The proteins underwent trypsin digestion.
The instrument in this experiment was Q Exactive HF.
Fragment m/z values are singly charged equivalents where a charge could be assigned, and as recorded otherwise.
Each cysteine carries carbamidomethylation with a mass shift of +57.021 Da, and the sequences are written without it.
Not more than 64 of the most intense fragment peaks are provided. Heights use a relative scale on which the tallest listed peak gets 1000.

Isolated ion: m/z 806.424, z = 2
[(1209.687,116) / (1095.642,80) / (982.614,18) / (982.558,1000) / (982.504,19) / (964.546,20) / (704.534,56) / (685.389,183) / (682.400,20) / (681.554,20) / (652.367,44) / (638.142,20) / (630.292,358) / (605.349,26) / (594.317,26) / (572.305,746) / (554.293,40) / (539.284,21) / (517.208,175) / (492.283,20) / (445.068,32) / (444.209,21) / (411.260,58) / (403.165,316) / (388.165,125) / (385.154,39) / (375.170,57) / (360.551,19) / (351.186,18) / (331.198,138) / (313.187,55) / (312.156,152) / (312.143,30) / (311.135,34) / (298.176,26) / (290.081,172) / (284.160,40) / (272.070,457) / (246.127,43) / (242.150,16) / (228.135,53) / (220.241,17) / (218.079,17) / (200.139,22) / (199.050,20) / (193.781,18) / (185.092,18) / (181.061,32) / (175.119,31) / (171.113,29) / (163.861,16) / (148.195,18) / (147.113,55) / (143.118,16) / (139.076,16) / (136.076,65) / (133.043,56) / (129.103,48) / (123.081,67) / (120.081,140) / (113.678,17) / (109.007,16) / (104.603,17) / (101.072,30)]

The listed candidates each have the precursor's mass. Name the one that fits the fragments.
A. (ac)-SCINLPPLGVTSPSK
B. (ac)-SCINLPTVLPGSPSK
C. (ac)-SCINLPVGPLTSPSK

The answer is B.

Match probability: 0.99
Peak annotations: {"129.103": "y1-H2O", "133.043": "C(cam) immonium", "147.113": "y1", "185.092": "int(SP)", "200.139": "int(IN-CO)", "228.135": "int(IN)", "272.070": "b2-H2O", "290.081": "b2", "298.176": "int(PTV)", "313.187": "y3-H2O", "331.198": "y3", "375.170": "a3", "385.154": "b3-H2O", "388.165": "int(CIN)", "403.165": "b3", "411.260": "int(LPTV)", "517.208": "b4", "554.293": "y6-H2O", "572.305": "y6", "605.349": "y12^2", "630.292": "b5", "685.389": "y7", "964.546": "y10-H2O", "982.558": "y10", "1095.642": "y11", "1209.687": "y12"}